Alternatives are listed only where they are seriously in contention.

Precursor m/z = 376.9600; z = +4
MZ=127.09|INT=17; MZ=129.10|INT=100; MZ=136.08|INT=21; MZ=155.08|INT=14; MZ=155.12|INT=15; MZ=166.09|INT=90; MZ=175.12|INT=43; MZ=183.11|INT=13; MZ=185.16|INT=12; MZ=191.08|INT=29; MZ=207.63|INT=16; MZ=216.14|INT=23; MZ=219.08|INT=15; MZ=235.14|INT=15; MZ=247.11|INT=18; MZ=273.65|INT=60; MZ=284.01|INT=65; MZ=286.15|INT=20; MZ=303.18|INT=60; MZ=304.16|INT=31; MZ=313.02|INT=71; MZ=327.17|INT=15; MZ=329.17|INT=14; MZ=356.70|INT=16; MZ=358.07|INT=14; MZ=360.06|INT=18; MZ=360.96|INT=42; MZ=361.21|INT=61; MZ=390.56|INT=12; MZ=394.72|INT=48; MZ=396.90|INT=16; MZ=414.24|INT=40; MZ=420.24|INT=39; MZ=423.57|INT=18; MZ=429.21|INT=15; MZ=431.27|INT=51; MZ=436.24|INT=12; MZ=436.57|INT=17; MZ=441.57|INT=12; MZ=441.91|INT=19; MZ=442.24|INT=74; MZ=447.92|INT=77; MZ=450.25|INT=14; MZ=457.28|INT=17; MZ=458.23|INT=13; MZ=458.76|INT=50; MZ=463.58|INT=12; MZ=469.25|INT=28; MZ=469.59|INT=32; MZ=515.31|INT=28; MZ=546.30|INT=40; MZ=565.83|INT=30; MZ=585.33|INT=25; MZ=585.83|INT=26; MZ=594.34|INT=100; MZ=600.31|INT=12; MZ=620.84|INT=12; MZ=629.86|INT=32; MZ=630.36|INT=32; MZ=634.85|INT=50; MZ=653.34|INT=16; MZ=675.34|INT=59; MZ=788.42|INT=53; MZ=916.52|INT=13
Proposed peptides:
#1 VM(ox)AGTLKLEDKQR - 99%
Modifications: oxidation on M2 | Elemental formula: C63H113N19O21S | Explained intensity: 54% | Cleavages seen: 12 of 12 | Species: Homo sapiens
What each peak is: 175.12 = y(1); 183.11 = b(2)-CH4SO; 191.08 = internal-M(ox)A-CO; 207.63 = y(3)-NH3++; 216.14 = y(3)++; 219.08 = internal-M(ox)A; 247.11 = b(2); 273.65 = y(4)++; 286.15 = y(2)-NH3; 303.18 = y(2); 329.17 = y(5)-H2O++; 360.96 = precursor-CH4SO++++; 361.21 = precursor-CH4SO++++ M+1; 394.72 = y(6)++; 420.24 = y(11)+++; 431.27 = y(3); 450.25 = y(7)-NH3++; 458.76 = y(7)++; 469.25 = y(12)+++; 469.59 = y(12)+++ M+1; 515.31 = y(8)++; 546.30 = y(4); 565.83 = y(9)++; 585.33 = y(10)-H2O++; 585.83 = y(10)-H2O++ M+1; 594.34 = y(10)++; 629.86 = y(11)++; 630.36 = y(11)++ M+1; 675.34 = y(5); 788.42 = y(6); 916.52 = y(7)

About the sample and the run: Organism: Homo sapiens. Proteins were cut into peptides with trypsin. Fragmentation was done with HCD.